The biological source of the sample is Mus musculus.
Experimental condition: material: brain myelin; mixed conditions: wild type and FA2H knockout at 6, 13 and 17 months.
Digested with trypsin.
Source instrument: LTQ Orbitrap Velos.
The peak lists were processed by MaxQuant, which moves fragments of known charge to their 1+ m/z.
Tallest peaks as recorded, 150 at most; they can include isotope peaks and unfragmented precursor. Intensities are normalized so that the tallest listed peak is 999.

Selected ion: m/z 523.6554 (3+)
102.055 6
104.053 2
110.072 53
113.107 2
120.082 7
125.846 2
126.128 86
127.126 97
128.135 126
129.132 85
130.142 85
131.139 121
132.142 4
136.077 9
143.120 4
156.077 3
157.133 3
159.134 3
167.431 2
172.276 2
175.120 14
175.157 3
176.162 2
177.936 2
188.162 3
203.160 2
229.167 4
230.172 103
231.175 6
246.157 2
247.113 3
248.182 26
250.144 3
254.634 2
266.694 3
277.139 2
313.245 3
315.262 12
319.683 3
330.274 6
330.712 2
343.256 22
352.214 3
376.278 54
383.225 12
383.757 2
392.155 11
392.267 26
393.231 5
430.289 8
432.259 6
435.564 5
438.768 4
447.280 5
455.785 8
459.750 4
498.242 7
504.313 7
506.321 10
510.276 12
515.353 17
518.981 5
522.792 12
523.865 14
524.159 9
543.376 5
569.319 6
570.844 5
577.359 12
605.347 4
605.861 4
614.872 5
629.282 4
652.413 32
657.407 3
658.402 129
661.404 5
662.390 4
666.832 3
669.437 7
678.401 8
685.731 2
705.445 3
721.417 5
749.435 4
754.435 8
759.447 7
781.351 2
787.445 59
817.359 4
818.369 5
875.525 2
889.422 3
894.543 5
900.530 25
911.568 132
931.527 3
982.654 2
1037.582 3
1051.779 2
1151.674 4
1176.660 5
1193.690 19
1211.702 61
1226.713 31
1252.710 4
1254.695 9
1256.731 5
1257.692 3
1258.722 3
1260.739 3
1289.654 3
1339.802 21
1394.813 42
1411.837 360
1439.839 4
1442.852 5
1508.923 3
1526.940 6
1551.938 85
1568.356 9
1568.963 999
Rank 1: [TMT6plex]-LSLDELHRK[TMT6plex], probability 0.99
Molecular formula: C64[13C]8H123N17[15N]2O19; Theoretical neutral mass: 1567.9452 Da; Precursor mass error: -0.5 ppm; Intensity explained: 70%; Bonds covered: 8 of 8; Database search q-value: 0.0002; Protein match: Sodium/potassium-transporting ATPase subunit alpha-1 (Atp1a1, Q8VDN2); Location: 46-54; Species: Mus musculus; Neutral mass: 1567.944 Da; Order not fixed by the main ion series: none
Peak identities:
mz,ion
102.055,immonium E
110.072,immonium H
126.128,reporter ion
127.126,reporter ion
128.135,reporter ion
129.132,reporter ion
130.142,reporter ion
131.139,reporter ion
132.142,reporter ion isotope
230.172,cleaved tag
231.175,cleaved tag isotope
266.694,y2^2+
315.262,a1
343.256,b1
376.278,y1
430.289,b2
447.280,y5-H2O^2+
515.353,y2-NH3
543.376,b3
605.347,y8-NH3^2+
652.413,y3-NH3
658.402,b4
669.437,y3
759.447,a5
787.445,b5
894.543,y5-NH3
900.530,b6
911.568,y5
1037.582,b7
1176.660,b8-NH3
1193.690,b8
1226.713,y8
1568.963,p